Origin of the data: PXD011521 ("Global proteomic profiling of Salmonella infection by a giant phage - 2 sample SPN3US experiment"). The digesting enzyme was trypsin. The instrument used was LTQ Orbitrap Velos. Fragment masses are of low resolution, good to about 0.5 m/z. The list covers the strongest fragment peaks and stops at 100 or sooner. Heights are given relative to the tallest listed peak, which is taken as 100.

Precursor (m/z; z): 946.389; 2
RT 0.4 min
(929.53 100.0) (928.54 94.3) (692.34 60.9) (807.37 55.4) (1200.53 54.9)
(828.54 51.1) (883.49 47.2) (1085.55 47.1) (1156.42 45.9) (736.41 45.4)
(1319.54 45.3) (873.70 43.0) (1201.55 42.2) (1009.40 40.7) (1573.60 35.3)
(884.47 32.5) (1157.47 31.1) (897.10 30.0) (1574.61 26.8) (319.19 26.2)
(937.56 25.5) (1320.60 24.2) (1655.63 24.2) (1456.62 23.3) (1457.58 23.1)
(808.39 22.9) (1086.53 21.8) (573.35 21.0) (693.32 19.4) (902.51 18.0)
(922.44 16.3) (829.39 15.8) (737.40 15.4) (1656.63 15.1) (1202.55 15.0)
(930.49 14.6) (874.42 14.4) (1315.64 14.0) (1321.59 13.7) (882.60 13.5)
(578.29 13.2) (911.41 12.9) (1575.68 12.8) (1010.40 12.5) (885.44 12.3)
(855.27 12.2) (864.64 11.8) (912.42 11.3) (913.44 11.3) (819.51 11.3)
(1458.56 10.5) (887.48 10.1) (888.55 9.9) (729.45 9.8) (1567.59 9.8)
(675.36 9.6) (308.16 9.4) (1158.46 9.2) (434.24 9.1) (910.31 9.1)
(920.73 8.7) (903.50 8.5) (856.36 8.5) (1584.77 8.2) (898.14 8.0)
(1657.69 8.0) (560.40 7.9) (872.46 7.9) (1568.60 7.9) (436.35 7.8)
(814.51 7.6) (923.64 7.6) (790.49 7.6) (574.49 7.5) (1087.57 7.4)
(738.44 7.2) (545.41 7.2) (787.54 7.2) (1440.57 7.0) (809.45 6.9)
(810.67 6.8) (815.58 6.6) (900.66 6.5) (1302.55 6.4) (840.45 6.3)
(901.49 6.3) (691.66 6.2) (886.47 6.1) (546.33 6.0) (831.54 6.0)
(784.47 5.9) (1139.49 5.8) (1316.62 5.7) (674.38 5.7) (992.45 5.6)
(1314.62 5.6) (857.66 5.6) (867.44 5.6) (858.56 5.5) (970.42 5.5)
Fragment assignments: 319.19 -> y3 | 434.24 -> y4 | 578.29 -> y6 | 692.34 -> y7 | 807.37 -> y8 | 922.44 -> y9 | 1009.40 -> y10 | 1156.42 -> y11 | 1319.54 -> y12 | 1456.62 -> y13 | 1584.77 -> y14 | 1655.63 -> y15 | 828.54 -> y15(2+) | 897.10 -> y16(2+) | 308.16 -> b3 | 436.35 -> b4 | 573.35 -> b5 | 736.41 -> b6 | 883.49 -> b7 | 970.42 -> b8 | 1085.55 -> b9 | 1200.53 -> b10 | 1314.62 -> b11 | 1573.60 -> b14 | 560.40 -> y6-H2O | 674.38 -> y7-H2O | 675.36 -> y7-NH3 | 992.45 -> y10-NH3 | 1139.49 -> y11-NH3 | 1302.55 -> y12-NH3 | 1567.59 -> y14-NH3 | 819.51 -> y15-H2O(2+) | 1440.57 -> b13-H2O | 545.41 -> a5 | 937.56 -> parent-H2O(2+) | 574.49 -> b5 isotope | 693.32 -> y7 isotope | 737.40 -> b6 isotope | 808.39 -> y8 isotope | 884.47 -> b7 isotope | 1010.40 -> y10 isotope | 1086.53 -> b9 isotope | 1157.47 -> y11 isotope | 1201.55 -> b10 isotope | 1320.60 -> y12 isotope | 1457.58 -> y13 isotope | 1568.60 -> y14-NH3 isotope | 1574.61 -> b14 isotope | 1656.63 -> y15 isotope
Proposed peptide: VHAQHYFSDDNGSDGDK - firm
Calculated mass: 1890.7769 Da | Share of listed intensity explained: 62% | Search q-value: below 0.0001 | Precursor neutral mass: 1890.763 Da | Residues the ladder does not order: G12-S13, G15-K17